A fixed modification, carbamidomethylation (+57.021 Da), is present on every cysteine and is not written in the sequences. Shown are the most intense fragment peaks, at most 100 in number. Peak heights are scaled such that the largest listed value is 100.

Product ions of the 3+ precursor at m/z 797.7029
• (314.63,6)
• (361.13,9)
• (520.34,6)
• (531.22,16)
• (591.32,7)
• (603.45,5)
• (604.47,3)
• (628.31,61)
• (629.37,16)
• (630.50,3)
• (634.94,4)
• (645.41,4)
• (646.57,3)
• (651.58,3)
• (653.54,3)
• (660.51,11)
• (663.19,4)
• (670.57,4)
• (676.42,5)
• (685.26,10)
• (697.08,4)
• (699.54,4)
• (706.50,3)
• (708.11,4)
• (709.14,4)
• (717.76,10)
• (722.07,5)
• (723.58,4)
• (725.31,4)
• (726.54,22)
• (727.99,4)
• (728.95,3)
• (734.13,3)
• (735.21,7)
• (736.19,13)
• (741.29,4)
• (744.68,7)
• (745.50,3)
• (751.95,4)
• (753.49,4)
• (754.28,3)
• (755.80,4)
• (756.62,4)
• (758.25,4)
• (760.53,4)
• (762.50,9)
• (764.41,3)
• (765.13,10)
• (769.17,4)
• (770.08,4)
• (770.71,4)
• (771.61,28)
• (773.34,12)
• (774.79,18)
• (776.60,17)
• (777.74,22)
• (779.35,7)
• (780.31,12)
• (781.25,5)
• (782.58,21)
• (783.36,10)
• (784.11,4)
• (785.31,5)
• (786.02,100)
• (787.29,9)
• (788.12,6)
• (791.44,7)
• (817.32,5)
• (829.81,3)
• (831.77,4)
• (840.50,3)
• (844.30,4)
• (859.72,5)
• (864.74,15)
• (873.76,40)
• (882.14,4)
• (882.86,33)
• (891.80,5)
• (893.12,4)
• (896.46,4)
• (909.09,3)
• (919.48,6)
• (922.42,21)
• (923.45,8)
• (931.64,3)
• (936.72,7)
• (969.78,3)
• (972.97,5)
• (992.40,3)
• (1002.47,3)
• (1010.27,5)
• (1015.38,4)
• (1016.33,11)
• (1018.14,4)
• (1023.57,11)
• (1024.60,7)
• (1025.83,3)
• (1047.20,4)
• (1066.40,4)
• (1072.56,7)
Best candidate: KDLYAN[+0.9840]NVM[+15.9949]SGGTTMYPGIADR [0.60]; alternatively KDLYANN[+0.9840]VM[+15.9949]SGGTTMYPGIADR [0.35]
Organism: Mus musculus
Precursor neutral mass: 2390.087 Da
Annotation, taking the likeliest candidate:
m/z 361.13: y3
m/z 520.34: b4
m/z 531.22: y5
m/z 628.31: y6
m/z 629.37: y6 iso1
m/z 685.26: b13 2+
m/z 726.54: b14-H2O 2+
m/z 773.34: y7-H2O
m/z 786.02: y15 2+
m/z 791.44: y7
m/z 873.76: b16-H2O 2+ or b16-NH3 2+
m/z 882.86: b16 2+
m/z 919.48: b8
m/z 922.42: y8
m/z 923.45: y8 iso1
m/z 1016.33: b19 2+
m/z 1023.57: y9
m/z 1024.60: y9 iso1
m/z 1066.40: b9

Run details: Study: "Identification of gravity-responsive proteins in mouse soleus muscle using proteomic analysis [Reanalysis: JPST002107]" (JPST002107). Sample from Mus musculus. Protein digestion was performed with trypsin. How were the spectra acquired? On LTQ Orbitrap Elite, using CID. Fragments were measured at unit resolution, so match them within 0.5 m/z.